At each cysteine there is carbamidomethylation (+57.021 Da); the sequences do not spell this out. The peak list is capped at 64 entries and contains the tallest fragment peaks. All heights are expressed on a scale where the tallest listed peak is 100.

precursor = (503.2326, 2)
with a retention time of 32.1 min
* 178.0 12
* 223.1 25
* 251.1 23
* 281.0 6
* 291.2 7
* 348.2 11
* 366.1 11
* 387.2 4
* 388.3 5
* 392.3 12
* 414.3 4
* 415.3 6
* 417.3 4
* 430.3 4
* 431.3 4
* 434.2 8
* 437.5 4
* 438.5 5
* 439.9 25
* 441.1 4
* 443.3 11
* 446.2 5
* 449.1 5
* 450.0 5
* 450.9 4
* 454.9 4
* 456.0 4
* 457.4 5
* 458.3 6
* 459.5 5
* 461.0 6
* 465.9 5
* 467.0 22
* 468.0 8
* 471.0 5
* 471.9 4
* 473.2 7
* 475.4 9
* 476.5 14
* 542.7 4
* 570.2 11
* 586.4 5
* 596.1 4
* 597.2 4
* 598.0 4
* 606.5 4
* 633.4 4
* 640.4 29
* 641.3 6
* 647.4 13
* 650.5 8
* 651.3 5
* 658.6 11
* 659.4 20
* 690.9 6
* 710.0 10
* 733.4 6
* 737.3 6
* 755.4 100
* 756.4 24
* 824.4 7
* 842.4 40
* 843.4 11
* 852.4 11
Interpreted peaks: 291.2 y3 +GSK | 392.3 y4 +T | 640.4 y6 +FT | 755.4 y7 +D | 842.4 y8 +S | 251.1 b2 +YS | 366.1 b3 +D | 475.4 y5-H2O | 737.3 y7-H2O | 824.4 y8-H2O | 348.2 b3-H2O | 223.1 a2 | 641.3 y6 13C | 756.4 y7 13C | 843.4 y8 13C
Hits:
  YSDFTTGSK, probability 0.95
Mods: none | Elemental formula: C44H64N10O17 | Protein: Myo-inositol catabolism (iolD, Q601Q2) | Protein's organism: Mesomycoplasma hyopneumoniae | Neutral mass: 1004.451 Da | Residues the ladder does not order: F4-T5, G7-K9

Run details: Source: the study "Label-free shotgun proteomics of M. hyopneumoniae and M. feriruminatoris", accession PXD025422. The study covers Mesomycoplasma hyopneumoniae 232 and Mycoplasma feriruminatoris. Experimental condition: strain: 232; material: cells; medium: Hayflick medium without glucose with 0.5% sodium pyruvate; time: 48 h growth. For digestion, trypsin was used. Setup: LTQ Orbitrap Velos, CID. Expect fragment mass errors of up to 0.5 m/z.